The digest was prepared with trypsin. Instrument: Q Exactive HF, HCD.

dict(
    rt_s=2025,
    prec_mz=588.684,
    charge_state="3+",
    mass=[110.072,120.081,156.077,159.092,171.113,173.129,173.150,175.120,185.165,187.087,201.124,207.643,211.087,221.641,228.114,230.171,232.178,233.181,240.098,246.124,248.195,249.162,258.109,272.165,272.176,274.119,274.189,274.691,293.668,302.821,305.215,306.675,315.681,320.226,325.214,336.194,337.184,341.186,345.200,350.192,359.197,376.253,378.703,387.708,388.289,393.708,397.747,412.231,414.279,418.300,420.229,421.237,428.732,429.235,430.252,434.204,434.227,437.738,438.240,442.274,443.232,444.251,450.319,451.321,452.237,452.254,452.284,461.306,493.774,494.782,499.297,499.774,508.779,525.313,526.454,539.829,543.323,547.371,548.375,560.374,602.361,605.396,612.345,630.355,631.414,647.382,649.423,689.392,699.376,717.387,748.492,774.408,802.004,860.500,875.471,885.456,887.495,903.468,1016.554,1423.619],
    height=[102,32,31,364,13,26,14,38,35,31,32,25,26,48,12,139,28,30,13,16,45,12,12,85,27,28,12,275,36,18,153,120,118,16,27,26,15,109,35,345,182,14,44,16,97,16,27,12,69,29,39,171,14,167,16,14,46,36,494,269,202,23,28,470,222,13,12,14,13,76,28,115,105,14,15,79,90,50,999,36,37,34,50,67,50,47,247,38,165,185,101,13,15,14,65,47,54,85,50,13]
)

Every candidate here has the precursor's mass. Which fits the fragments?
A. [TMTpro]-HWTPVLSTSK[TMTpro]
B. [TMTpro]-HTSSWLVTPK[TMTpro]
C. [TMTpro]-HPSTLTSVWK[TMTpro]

(B)
Matching b and y ions: 3 for A, 18 for B and 3 for C.

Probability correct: 99%
Fragment ions:
  451.321 y1
  548.375 y2
  274.691 y2 2+
  649.423 y3
  325.214 y3 2+
  748.492 y4
  442.274 b1
  221.641 b1 2+
  543.323 b2
  272.165 b2 2+
  630.355 b3
  315.681 b3 2+
  717.387 b4
  359.197 b4 2+
  903.468 b5
  452.237 b5 2+
  1016.554 b6
  508.779 b6 2+
  631.414 y3-H2O
  525.313 b2-H2O
  612.345 b3-H2O
  306.675 b3-H2O 2+
  699.376 b4-H2O
  350.192 b4-H2O 2+
  885.456 b5-H2O
  443.232 b5-H2O 2+
  499.774 b6-H2O 2+
  414.279 a1
  602.361 a3
  689.392 a4
  875.471 a5
  173.129 internal VT-CO
  201.124 internal VT
  246.124 internal SW-CO
  274.119 internal SW
  110.072 H immonium
  159.092 W immonium
  305.215 cleaved tag